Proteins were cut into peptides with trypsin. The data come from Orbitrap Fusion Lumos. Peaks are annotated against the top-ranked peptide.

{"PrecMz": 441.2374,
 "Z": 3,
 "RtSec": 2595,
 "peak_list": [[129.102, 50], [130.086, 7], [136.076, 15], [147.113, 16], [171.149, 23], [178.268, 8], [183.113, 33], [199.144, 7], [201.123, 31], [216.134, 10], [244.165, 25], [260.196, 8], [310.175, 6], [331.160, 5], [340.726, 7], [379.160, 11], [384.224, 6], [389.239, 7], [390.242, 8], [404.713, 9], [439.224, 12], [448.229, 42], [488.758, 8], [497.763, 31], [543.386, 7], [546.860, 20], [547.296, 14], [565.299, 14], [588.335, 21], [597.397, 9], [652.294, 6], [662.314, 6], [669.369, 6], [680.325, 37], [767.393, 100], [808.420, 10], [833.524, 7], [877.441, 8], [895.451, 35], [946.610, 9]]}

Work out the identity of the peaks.
y(1)+ 147.113; y(2)+ 244.165; y(5)+ 565.299; y(6)+ 680.325; y(7)+ 808.420; y(7)++ 404.713; y(8)+ 895.451; y(8)++ 448.229; y(9)++ 497.763; y(10)++ 547.296; y(1)-H2O+ 129.102; y(1)-NH3+ 130.086; y(4)-H2O+ 384.224; y(6)-H2O+ 662.314; y(8)-H2O+ 877.441; y(8)-H2O++ 439.224; y(9)-H2O++ 488.758; b(3)-H2O+ 310.175; a(2)+ 201.123; VV-CO internal 171.149; VV internal 199.144; SK internal 216.134; SKD internal 331.160; immonium Y 136.076

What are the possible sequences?
EVVVSKDYGTPK
Estimated confidence: 99%

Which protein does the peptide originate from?
Shugoshin (SGO1, Q08490), residues 435 to 446.

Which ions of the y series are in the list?
y1, y2, y5, y6, y7, y8, y9 and y10.

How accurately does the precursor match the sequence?
Referenced to the computed m/z of 441.2381, the error is -1.6 ppm.